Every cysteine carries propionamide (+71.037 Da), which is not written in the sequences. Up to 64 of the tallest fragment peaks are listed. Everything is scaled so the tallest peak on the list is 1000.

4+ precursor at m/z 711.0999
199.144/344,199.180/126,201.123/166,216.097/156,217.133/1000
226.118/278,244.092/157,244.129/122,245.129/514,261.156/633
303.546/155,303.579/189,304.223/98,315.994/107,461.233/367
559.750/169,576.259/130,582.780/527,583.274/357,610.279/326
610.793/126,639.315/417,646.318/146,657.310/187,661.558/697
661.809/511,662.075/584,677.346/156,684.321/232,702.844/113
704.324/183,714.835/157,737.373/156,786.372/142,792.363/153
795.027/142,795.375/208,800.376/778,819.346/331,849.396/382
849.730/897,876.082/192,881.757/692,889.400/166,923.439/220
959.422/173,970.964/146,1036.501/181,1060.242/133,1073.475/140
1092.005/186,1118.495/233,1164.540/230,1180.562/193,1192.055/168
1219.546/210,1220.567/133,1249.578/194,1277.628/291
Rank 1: VVPFFERPDFQLFTGNKDQDAENK (confidence 0.90)
Elemental formula: C129H189N33O40
Calculated mass: 2840.3770 Da
Precursor mass error: -2.3 ppm
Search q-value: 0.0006
From protein: ERO1-like protein alpha (ERO1A, A5PJN2)
What each peak is:
199.144,b2
244.129,y2-NH3
261.156,y2
461.233,y4
559.750,y10 2+
576.259,y5
610.279,y11 2+
704.324,y6
795.375,y14-H2O 2+
800.376,y20 3+
819.346,y7
849.396,y21 3+
849.730,y21 3+ iso1
881.757,y22 3+
1118.495,y10
1219.546,y11

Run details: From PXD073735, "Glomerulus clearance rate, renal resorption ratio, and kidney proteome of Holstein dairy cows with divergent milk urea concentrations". Species of origin: Bos taurus. The sample: strain: German Holstein; material: kidney cortex and medulla; medium: total mixed ration, 15% crude protein. The enzyme used for digestion was trypsin. Acquired on Q Exactive HF.